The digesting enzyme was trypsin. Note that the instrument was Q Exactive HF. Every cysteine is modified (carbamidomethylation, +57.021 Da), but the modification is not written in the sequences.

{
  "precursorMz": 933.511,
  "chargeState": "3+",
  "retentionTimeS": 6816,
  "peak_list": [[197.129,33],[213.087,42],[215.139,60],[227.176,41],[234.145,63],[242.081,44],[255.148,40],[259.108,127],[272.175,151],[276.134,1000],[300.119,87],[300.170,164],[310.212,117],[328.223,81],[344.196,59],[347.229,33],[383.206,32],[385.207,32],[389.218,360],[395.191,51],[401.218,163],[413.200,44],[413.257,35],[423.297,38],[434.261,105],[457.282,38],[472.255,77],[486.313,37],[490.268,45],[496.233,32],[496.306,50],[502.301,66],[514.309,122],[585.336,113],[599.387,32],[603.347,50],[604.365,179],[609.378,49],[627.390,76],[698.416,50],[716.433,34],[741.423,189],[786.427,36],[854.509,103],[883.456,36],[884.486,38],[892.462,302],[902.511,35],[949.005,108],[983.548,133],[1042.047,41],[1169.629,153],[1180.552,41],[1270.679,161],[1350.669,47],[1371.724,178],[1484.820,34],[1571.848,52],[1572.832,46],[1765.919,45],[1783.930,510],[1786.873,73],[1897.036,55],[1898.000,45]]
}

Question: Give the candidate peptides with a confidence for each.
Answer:
* FQILTLWLPDSLTTWEIHGLSLSK	0.99

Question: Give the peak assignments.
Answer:
| m/z | ion |
|---|---|
| 197.129 | int LT-H2O |
| 213.087 | int PD |
| 215.139 | int LT |
| 227.176 | int IL |
| 234.145 | y2+ |
| 259.108 | b2-NH3+ |
| 272.175 | int LW-CO |
| 276.134 | b2+ |
| 300.119 | int PDS |
| 300.170 | int LW |
| 310.212 | int ILT-H2O |
| 328.223 | int ILT |
| 347.229 | y3+ |
| 383.206 | int TLW-H2O |
| 389.218 | b3+ |
| 401.218 | int TLW |
| 413.200 | int LPDS |
| 413.257 | int LWL |
| 434.261 | y4+ |
| 502.301 | b4+ |
| 585.336 | b5-H2O+ |
| 603.347 | b5+ |
| 604.365 | y6+ |
| 698.416 | b6-H2O+ |
| 716.433 | b6+ |
| 741.423 | y7+ |
| 786.427 | y14++ |
| 854.509 | y8+ |
| 883.456 | y16-H2O++ |
| 884.486 | y23+++ |
| 892.462 | y16++ |
| 902.511 | b7+ |
| 949.005 | y17++ |
| 983.548 | y9+ |
| 1042.047 | y18++ |
| 1169.629 | y10+ |
| 1270.679 | y11+ |
| 1371.724 | y12+ |
| 1484.820 | y13+ |
| 1571.848 | y14+ |
| 1765.919 | y16-H2O+ |
| 1783.930 | y16+ |